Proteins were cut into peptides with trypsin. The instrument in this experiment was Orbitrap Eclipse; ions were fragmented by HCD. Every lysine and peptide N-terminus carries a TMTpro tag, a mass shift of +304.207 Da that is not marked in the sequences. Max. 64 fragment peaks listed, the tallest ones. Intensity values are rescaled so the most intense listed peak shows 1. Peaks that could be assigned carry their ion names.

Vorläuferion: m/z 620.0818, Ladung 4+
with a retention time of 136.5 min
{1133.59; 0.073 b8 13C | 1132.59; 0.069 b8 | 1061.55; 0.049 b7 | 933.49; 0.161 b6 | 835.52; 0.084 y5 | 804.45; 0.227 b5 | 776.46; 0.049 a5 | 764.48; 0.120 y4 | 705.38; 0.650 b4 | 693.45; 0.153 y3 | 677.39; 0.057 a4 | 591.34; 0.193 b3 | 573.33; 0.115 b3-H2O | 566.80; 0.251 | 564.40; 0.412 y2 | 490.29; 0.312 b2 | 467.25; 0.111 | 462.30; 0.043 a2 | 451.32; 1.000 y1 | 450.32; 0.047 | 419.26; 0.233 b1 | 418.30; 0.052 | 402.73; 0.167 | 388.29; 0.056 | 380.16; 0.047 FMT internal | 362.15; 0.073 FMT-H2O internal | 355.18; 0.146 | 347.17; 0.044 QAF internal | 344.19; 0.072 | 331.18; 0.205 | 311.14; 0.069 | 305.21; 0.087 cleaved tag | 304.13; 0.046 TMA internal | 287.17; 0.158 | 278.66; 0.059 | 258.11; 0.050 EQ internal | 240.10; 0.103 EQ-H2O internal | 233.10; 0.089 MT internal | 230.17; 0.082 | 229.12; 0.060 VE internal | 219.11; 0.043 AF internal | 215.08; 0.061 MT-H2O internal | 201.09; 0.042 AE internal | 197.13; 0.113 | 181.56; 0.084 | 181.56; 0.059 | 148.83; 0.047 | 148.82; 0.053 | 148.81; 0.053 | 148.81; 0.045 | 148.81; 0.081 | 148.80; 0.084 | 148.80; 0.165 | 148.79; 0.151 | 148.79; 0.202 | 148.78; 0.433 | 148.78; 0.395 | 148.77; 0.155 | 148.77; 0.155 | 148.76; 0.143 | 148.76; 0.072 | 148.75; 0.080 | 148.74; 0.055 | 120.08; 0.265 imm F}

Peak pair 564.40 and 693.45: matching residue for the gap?
The spacing of 129.05 matches glutamate (E), whose residue mass is 129.04.

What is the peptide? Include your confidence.
NATNVEQAFMTMAAEIK (confidence 99%)

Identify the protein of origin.
Ras-related protein Rab-1B (RAB1B, Q9H0U4), residues 154 to 170; it is shared, with other genes numbering 1.